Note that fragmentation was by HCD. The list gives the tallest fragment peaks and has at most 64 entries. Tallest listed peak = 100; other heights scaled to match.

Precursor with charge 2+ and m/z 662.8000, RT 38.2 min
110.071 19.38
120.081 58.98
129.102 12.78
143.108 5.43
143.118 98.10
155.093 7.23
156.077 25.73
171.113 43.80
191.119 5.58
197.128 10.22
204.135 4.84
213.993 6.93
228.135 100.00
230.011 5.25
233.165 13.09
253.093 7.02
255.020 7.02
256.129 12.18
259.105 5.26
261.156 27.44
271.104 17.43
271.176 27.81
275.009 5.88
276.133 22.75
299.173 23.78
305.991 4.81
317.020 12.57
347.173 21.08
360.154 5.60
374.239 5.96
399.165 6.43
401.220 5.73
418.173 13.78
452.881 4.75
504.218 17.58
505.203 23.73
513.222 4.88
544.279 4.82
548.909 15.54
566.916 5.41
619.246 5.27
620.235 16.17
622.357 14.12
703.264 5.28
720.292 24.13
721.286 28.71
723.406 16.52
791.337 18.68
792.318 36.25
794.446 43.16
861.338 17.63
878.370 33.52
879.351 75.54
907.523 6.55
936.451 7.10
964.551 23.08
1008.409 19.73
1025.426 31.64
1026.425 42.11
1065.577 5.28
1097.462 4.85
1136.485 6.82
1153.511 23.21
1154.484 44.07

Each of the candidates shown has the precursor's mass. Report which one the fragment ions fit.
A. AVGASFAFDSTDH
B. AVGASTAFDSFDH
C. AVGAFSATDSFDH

C, peptide AVGAFSATDSFDH.

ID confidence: probable
Ion assignments:
110.07 Imm-H
120.08 Imm-F
143.12 a2
156.08 y1
171.11 b2
228.14 b3
253.09 y2-H2O
271.10 y2
271.18 a4
276.13 int. GAF
299.17 b4
418.17 y3
505.20 y4
620.24 y5
703.26 y6-H2O
721.29 y6
792.32 y7
861.34 y8-H2O
879.35 y8
1008.41 y9-H2O
1026.43 y9
1097.46 y10
1154.48 y11